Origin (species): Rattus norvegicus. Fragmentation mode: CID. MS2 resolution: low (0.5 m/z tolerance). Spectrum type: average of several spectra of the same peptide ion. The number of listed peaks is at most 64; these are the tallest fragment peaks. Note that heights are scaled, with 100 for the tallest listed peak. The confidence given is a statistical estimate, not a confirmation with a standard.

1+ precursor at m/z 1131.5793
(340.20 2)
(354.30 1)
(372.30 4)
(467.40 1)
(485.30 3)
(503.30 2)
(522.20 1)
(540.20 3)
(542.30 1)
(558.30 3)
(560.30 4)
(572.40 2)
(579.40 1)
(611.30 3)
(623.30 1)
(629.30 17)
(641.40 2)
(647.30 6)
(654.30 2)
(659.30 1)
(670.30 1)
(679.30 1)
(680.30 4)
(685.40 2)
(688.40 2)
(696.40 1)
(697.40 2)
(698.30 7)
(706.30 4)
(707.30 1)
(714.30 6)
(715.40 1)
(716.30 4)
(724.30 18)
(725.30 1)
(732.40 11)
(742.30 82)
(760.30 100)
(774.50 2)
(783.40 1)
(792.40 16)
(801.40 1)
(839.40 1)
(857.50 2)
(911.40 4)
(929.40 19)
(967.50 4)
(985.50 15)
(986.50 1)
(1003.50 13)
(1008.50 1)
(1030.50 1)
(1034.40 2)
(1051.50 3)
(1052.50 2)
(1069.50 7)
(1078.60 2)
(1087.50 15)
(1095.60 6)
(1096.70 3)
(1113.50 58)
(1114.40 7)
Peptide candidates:
1) TTHYGSLPQK (0.99)
PTMs: none
Formula: C50H78N14O16
Theoretical neutral mass: 1130.5720 Da
Intensity explained: 65%
Protein match: Myelin basic protein (Mbp, P02688)
Protein positions: 91-100
Taxon: Rattus norvegicus
Annotated peaks:
629.30  b6-H2O+ or y6+
732.40  a7+
742.30  b7-H2O+
760.30  b7+
792.40  y7+
929.40  y8+
967.50  b9-H2O+
985.50  b9+
986.50  b9+ isotope
1113.50  precursor-H2O+